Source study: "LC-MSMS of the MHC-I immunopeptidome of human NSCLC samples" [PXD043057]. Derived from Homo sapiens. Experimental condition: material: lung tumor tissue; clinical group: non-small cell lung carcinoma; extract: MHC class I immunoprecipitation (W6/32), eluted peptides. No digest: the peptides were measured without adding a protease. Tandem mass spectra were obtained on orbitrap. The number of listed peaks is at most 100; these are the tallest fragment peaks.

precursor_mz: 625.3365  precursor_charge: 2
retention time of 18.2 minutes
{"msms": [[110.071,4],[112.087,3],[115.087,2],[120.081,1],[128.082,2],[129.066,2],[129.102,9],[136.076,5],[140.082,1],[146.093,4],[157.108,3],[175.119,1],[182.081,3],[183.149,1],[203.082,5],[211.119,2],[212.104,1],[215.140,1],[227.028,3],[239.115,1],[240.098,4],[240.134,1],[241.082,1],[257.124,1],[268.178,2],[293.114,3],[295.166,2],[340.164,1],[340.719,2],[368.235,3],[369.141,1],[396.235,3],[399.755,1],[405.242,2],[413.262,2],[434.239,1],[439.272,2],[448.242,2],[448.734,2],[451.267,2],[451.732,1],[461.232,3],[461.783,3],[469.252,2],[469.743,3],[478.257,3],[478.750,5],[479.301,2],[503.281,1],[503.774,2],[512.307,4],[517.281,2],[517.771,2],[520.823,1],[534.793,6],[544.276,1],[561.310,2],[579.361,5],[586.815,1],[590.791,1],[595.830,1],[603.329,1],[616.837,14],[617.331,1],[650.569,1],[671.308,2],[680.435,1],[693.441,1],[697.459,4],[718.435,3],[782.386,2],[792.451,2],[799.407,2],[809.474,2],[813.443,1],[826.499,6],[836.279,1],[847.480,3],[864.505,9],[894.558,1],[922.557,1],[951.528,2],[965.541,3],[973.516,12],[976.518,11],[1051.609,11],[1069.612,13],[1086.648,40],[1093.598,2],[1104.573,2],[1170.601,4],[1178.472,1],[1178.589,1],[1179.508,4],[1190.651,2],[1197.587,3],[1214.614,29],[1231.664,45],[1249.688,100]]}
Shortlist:
#1 QQEERKRLY	0.99
Modified residues: none
Formula: C53H88N18O17
Theoretical neutral mass: 1248.6575 Da
Precursor error: +0.8 ppm
Share of listed intensity explained: 15%
Organism: Homo sapiens
Measured neutral mass: 1248.658 Da
Residues whose order the peaks leave open: none
Fragment ions: immonium R-NH3 = 112.087 | immonium Y = 136.076 | y1 = 182.081 | b2-H2O = 239.115 | b2-NH3 = 240.098 | b2 = 257.124 | y2 = 295.166 | y5++ = 368.235 | b3-NH3 = 369.141 | y3-NH3 = 434.239 | y3 = 451.267 | b7-H2O++ = 469.252 | b7-NH3++ = 469.743 | b7++ = 478.257 | y8++ = 561.310 | y4 = 579.361 | b5 = 671.308 | y5-NH3 = 718.435 | b6-NH3 = 782.386 | b6 = 799.407 | y6-NH3 = 847.480 | y6 = 864.505 | y7-NH3 = 976.518 | y8-NH3 = 1104.573
Likely interfering peptide: RQKRKELEY (2+), giving b3 = 413.262 | b5 = 697.459 | b6 = 826.499 | y7 = 965.541 | y8 = 1093.598